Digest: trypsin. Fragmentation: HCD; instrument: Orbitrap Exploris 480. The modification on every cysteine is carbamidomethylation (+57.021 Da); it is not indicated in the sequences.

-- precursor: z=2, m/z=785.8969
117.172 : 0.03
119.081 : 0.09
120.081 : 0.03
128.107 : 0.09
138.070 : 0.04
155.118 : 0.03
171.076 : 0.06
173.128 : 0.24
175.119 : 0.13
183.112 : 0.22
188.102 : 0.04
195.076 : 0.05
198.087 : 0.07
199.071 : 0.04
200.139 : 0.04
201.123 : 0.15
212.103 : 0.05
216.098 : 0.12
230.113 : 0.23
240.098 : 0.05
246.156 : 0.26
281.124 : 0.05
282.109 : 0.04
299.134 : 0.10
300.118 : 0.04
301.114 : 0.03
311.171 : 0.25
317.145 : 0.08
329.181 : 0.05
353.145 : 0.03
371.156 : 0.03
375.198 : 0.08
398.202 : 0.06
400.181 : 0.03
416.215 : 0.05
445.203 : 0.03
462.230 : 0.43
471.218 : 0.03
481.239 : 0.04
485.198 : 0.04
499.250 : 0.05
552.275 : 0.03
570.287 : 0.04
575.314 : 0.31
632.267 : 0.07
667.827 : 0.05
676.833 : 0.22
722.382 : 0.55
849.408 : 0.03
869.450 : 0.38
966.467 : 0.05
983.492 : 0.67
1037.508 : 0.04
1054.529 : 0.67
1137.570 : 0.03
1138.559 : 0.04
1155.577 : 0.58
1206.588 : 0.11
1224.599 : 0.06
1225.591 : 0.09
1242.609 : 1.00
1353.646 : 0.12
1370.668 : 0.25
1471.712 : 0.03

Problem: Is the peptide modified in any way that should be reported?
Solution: Negative.

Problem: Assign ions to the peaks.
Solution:
1242.609 y11
1054.529 y9
983.492 y8
1155.577 y10
722.382 y6
462.230 y4
869.450 y7
575.314 y5
246.156 y2
1370.668 y12
311.171 b3-H2O
173.128 a2
230.113 internal TQ
676.833 y12-H2O++
183.112 b2-H2O
201.123 b2
175.119 y1
216.098 internal QS
1353.646 y12-NH3
299.134 internal TQS-H2O
1225.591 y11-NH3
317.145 internal TQS
375.198 y3
198.087 internal QS-H2O
398.202 b4-H2O
1224.599 y11-H2O
966.467 y8-NH3
416.215 b4
499.250 b5-H2O
212.103 internal TQ-H2O
329.181 b3
1037.508 y9-NH3
188.102 internal QS-CO
1138.559 y10-NH3
570.287 b6-H2O
120.081 imm F
1137.570 y10-H2O
849.408 b8
445.203 y4-NH3
1471.712 y13

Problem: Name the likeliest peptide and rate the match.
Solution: VTQSTANFFISEAR
Conf.: 99%
Close rivals: -